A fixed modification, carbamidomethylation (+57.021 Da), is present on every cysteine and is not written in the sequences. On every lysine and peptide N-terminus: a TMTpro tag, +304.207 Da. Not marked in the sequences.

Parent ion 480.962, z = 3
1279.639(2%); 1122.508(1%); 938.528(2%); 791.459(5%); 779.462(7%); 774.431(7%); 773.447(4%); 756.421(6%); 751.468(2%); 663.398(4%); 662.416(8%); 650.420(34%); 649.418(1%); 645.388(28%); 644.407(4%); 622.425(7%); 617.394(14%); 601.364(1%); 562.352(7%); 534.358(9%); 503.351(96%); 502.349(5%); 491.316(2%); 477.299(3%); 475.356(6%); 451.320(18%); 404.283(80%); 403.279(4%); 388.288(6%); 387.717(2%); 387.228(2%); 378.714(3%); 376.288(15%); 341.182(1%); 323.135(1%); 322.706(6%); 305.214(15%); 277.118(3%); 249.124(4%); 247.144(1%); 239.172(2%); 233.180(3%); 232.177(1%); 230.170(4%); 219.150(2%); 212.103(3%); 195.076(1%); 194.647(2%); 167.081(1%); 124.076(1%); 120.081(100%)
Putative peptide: VVFEQT[-18.0106]K (prob. 90%)
Formula: C55[13C]14H111N11[15N]4O17; Backbone bonds with an ion: 6 of 6; Measured neutral mass: 1439.864 Da
Peak labels: 451.320 = y1; 534.358 = y2; 662.416 = y3; 791.459 = y4; 938.528 = y5; 404.283 = b1; 503.351 = b2; 650.420 = b3; 779.462 = b4; 644.407 = y3-H2O; 645.388 = y3-NH3; 322.706 = y3-H2O^2+; 773.447 = y4-H2O; 774.431 = y4-NH3; 387.228 = y4-H2O^2+; 387.717 = y4-NH3^2+; 376.288 = a1; 475.356 = a2; 622.425 = a3; 751.468 = a4; 212.103 = int. QT[-18.0106]; 219.150 = int. VF-CO; 247.144 = int. VF; 249.124 = int. FE-CO; 277.118 = int. FE; 120.081 = F immonium; 305.214 = whole tag

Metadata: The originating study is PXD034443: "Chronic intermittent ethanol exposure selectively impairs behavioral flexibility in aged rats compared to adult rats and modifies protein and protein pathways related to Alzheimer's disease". The origin of the sample is Rattus norvegicus. Sample conditions: material: hippocampus; time: aged (70 weeks old at start); tmt mix: ethanol gavage and water gavage rats; fraction: 9. Enzyme used for proteolysis: trypsin. The instrument in this experiment was Q Exactive HF.